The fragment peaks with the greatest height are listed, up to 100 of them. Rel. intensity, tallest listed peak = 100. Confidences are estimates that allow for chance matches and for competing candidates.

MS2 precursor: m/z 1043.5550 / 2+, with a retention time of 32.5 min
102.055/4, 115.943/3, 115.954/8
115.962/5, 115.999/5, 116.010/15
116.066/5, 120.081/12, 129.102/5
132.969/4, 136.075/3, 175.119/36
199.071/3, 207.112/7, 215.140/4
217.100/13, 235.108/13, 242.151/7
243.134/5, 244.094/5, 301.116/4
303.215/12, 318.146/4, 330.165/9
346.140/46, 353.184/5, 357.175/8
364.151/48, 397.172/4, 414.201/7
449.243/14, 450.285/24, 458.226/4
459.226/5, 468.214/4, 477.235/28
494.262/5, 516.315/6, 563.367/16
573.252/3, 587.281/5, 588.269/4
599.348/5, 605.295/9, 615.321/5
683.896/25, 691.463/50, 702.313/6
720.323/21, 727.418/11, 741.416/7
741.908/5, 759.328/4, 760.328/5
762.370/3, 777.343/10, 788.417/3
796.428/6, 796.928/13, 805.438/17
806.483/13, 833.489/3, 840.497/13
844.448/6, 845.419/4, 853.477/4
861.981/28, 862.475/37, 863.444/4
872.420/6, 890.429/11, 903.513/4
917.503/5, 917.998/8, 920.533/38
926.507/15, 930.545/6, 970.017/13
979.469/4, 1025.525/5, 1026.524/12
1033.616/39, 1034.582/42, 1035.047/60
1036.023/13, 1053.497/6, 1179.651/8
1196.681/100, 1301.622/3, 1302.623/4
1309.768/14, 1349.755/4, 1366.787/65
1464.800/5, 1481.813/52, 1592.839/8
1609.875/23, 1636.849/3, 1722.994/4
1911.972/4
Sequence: FSELQDGIYLNDKLFKR
Reliability: 99%
Molecular formula: C96H148N24O28
Calculated mass: 2085.0895 Da
Error: +2.9 ppm
Share of listed intensity explained: 81%
Backbone bonds with an ion: 16 of 16
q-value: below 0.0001
Protein match: Dipeptidyl carboxypeptidase (Celly_2846, F0RBL3)
Measured neutral mass: 2085.095 Da
Residues the ladder does not order: none
Peak annotations: [(175.119, "y1"), (303.215, "y2"), (450.285, "y3"), (563.367, "y4"), (691.463, "y5"), (806.483, "y6"), (920.533, "y7"), (1033.616, "y8"), (1196.681, "y9"), (1309.768, "y10"), (1366.787, "y11"), (683.896, "y11²⁺"), (1481.813, "y12"), (741.416, "y12²⁺"), (1609.875, "y13"), (805.438, "y13²⁺"), (861.981, "y14²⁺"), (926.507, "y15²⁺"), (970.017, "y16²⁺"), (235.108, "b2"), (364.151, "b3"), (477.235, "b4"), (605.295, "b5"), (720.323, "b6"), (777.343, "b7"), (890.429, "b8"), (1053.497, "b9"), (762.370, "b13²⁺"), (1911.972, "b16"), (903.513, "y7-NH3"), (1179.651, "y9-NH3"), (1349.755, "y11-NH3"), (1464.800, "y12-NH3"), (1592.839, "y13-NH3"), (796.428, "y13-H2O²⁺"), (796.928, "y13-NH3²⁺"), (853.477, "y14-NH3²⁺"), (917.503, "y15-H2O²⁺"), (917.998, "y15-NH3²⁺"), (217.100, "b2-H2O"), (346.140, "b3-H2O"), (459.226, "b4-H2O"), (587.281, "b5-H2O"), (588.269, "b5-NH3"), (702.313, "b6-H2O"), (759.328, "b7-H2O"), (872.420, "b8-H2O"), (207.112, "a2"), (449.243, "a4"), (1035.047, "precursor-NH3²⁺"), (215.140, "internal EL-CO"), (242.151, "internal LQ"), (243.134, "internal EL"), (244.094, "internal QD"), (301.116, "internal QDG"), (330.165, "internal SEL"), (357.175, "internal LQD"), (414.201, "internal LQDG"), (458.226, "internal SELQ"), (102.055, "imm E"), (120.081, "imm F"), (136.075, "imm Y"), (862.475, "y14²⁺ M+1")]

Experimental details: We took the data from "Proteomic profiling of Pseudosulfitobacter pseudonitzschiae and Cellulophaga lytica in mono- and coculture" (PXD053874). Species listed for the study: Cellulophaga lytica and Pseudosulfitobacter pseudonitzschiae. The digest was prepared with trypsin. Data were collected with HCD fragmentation on Orbitrap Exploris 480.